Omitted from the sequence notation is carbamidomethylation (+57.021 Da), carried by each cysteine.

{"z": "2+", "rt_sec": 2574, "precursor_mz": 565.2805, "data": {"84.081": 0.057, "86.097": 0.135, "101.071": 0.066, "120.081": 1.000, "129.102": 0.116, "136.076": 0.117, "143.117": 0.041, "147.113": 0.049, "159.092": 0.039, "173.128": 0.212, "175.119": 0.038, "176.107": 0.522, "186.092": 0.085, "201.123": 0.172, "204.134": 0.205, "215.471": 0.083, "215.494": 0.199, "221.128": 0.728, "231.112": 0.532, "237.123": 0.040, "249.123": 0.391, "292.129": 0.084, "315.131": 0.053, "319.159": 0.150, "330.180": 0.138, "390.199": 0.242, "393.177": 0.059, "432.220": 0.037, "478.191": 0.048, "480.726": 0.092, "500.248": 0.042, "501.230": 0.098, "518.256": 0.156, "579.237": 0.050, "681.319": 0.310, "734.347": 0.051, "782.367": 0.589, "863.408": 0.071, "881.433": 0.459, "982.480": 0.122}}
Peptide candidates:
#1 FTVTYQADGK, 0.99
Theoretical neutral mass: 1128.5451 Da | Bond coverage: 9 of 9 | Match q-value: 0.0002 | Order not fixed by the main ion series: none
Ions assigned:
84.081  imm K-NH3
101.071  imm Q
120.081  imm F
129.102  y(1)-H2O
136.076  imm Y
147.113  y(1)
173.128  TV-CO internal
201.123  TV internal
204.134  y(2)
221.128  a(2)
231.112  b(2)-H2O
249.123  b(2)
292.129  YQ internal
315.131  QAD internal
319.159  y(3)
330.180  b(3)-H2O
390.199  y(4)
393.177  TYQ internal
432.220  y(8)-H2O++
478.191  YQAD internal
500.248  y(5)-H2O
501.230  y(5)-NH3
518.256  y(5)
681.319  y(6)
782.367  y(7)
881.433  y(8)
982.480  y(9)

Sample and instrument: enzyme=trypsin. Spectra were recorded on Q Exactive HF-X using HCD fragmentation.